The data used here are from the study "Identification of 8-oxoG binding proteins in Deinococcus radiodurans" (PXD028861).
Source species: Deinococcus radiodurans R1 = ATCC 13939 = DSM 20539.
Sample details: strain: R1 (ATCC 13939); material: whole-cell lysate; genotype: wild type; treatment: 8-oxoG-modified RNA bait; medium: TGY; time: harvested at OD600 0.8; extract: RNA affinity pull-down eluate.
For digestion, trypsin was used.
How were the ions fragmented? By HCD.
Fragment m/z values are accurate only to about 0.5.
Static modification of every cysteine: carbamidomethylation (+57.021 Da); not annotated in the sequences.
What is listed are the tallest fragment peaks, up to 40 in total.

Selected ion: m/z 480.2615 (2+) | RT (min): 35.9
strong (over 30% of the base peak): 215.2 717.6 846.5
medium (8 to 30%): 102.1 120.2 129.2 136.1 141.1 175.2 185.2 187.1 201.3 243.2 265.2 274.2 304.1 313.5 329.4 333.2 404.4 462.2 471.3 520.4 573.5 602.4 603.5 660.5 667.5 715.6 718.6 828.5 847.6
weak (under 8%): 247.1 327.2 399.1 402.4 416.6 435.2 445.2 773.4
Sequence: LEGSGIEVR 99%
Formula: C40H70N12O15
Calculated mass: 958.5084 Da
Share of listed intensity explained: 49%
Bond coverage: 6 of 8
Neutral mass: 958.508 Da
Peak labels: y7 = 717.6 | a2 = 215.2 | y8 = 846.5 | b2 = 243.2 | y6 = 660.5 | y1 = 175.2 | y2 = 274.2 | y8+i = 847.6 | parent-H2O^2 = 471.3 | y5 = 573.5 | y7+i = 718.6